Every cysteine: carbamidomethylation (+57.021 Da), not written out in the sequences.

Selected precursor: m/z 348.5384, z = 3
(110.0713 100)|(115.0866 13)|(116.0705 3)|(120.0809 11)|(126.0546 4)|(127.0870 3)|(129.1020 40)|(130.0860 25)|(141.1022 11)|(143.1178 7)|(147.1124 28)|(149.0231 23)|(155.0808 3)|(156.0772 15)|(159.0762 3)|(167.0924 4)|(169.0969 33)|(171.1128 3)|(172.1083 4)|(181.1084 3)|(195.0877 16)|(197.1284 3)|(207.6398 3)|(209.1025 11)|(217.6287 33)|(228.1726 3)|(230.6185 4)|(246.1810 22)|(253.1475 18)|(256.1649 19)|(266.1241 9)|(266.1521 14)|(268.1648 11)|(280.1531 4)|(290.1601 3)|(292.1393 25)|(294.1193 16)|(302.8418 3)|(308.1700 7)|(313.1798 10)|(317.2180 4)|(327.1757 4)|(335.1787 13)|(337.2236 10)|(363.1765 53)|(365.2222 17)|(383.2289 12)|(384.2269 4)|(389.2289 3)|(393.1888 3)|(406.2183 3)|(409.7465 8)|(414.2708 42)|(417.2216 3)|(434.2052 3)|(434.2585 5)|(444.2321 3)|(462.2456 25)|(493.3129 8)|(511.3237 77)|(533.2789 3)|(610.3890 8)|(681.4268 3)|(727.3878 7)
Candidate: APGHAVPPAVK
Match probability: 0.99
Mods: none; Chemical formula: C48H78N14O12; Calculated monoisotopic mass: 1042.5924 Da; Share of listed intensity explained: 69%; Protein: Plexin-B2 (PLXNB2, O15031); Position in protein: 1645-1655; Species: Homo sapiens
Matched peaks:
imm(H)	110.0713
y5	511.3237
b4	363.1765
y4	414.2708
y1-H2O	129.1020
b2	169.0969
y1	147.1124
y1-NH3	130.0860
PGHAV internal	462.2456
PGH internal	292.1393
y2	246.1810
y5^2	256.1649
GH internal	195.0877
a2	141.1022
HA internal	209.1025
AVP internal	268.1648
GHA internal	266.1241
y6	610.3890
y8^2	409.7465
b8	727.3878
AV-CO internal	143.1178
HAV internal	308.1700
GH-CO internal	167.0924
y3	317.2180
y4^2	207.6398
y7	681.4268
b6	533.2789
AV internal	171.1128
HA-CO internal	181.1084
PG-CO internal	127.0870
VP internal	197.1284
PG internal	155.0808

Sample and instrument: The sample is from Homo sapiens. Experimental condition: strain: EBV-transformed B-lymphoblastoid cell line; material: cells; medium: RPMI with 10% fetal calf serum; extract: HLA-DQ bound peptides, anti-DQ affinity purification and acid elution; method: nano-LC C18, Q Exactive data-dependent acquisition, positive mode. How were the ions fragmented? By HCD.